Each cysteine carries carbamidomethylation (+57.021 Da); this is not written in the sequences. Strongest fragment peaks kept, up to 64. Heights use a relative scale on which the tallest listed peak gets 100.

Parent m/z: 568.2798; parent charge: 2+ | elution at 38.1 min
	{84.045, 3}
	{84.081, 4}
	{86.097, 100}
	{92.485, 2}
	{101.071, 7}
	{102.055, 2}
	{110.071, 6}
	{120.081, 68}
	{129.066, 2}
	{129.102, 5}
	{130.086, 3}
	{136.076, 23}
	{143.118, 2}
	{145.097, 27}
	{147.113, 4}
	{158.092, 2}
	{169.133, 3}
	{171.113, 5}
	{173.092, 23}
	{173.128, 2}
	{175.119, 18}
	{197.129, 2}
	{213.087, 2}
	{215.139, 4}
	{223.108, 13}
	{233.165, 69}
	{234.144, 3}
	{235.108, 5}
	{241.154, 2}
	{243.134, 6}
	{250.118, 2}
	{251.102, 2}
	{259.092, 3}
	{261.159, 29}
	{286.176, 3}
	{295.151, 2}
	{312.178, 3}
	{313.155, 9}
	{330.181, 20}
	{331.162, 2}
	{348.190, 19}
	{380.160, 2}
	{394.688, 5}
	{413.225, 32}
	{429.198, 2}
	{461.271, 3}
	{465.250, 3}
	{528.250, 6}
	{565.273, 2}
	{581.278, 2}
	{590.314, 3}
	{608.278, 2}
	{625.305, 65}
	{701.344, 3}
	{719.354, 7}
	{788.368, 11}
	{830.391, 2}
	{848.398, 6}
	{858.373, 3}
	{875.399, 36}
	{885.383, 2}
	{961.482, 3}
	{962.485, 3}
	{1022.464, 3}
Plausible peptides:
1) LFSYPDTHR (confidence 99%)
Calculated mass: 1134.5458 Da
Share of listed intensity explained: 77%
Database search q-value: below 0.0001
Observed mass: 1134.545 Da
Ions assigned: 86.097 [immonium L/I]; 110.071 [immonium H]; 120.081 [immonium F]; 136.076 [immonium Y]; 158.092 [y1-NH3]; 175.119 [y1]; 213.087 [int(PD)]; 223.108 [int(SY-CO)]; 233.165 [a2]; 235.108 [int(FS)]; 251.102 [int(SY)]; 261.159 [b2]; 295.151 [y2-NH3]; 312.178 [y2]; 313.155 [y5^2+]; 330.181 [b3-H2O]; 348.190 [b3]; 394.688 [y6^2+]; 413.225 [y3]; 429.198 [y7-H2O^2+]; 528.250 [y4]; 608.278 [y5-NH3]; 625.305 [y5]; 788.368 [y6]; 858.373 [y7-NH3]; 875.399 [y7]; 1022.464 [y8]

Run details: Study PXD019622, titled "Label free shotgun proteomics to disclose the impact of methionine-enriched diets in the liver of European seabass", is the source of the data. The sample analysed here came from Dicentrarchus labrax. Sample conditions: material: liver; time: 85 days of feeding. Protein digestion was performed with trypsin. Instrument of acquisition: Q Exactive.